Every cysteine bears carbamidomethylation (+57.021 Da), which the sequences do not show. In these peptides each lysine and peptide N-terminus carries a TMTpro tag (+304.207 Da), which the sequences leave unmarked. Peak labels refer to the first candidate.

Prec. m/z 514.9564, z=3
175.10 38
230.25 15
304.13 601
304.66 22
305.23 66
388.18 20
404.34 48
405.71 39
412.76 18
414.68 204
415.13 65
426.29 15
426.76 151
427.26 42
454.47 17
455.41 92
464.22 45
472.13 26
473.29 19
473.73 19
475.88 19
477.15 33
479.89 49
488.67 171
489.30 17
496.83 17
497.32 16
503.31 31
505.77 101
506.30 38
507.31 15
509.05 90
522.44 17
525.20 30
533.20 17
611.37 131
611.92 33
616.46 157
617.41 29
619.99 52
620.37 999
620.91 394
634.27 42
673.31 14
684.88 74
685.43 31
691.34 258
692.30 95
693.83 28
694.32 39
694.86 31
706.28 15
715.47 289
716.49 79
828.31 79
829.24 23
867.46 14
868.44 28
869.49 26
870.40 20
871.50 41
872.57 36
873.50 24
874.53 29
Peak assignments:
y1: 175.10
y2: 304.13
b1: 404.34
y7++: 414.68
b5++: 426.76
b6++ or y8-H2O++: 455.41
y8++: 464.22
b7++: 505.77
precursor-H2O+++: 509.05
b9-H2O++: 611.37
b3: 616.46
b3 iso1: 617.41
b9++: 620.37
y5: 634.27
b10++: 684.88
y6: 691.34
y6 iso1: 692.30
b4: 715.47
b4 iso1: 716.49
y7: 828.31
y7 iso1: 829.24
Proposed peptides:
#1 VLVVHGTNDER, 0.99
Modifications: only the fixed ones
Chemical formula: C60[13C]7H112N18[15N]2O21
Precursor error: -0.8 ppm
From protein: AB hydrolase-1 domain-containing protein (KY5_5029c, A0A291QEV7)
Residues: 141-151

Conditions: This one is from Streptomyces formicae. Proteins were subjected to digestion with trypsin. How were the spectra acquired? On Orbitrap Eclipse, using CID. Fragment tolerance: 0.5 m/z.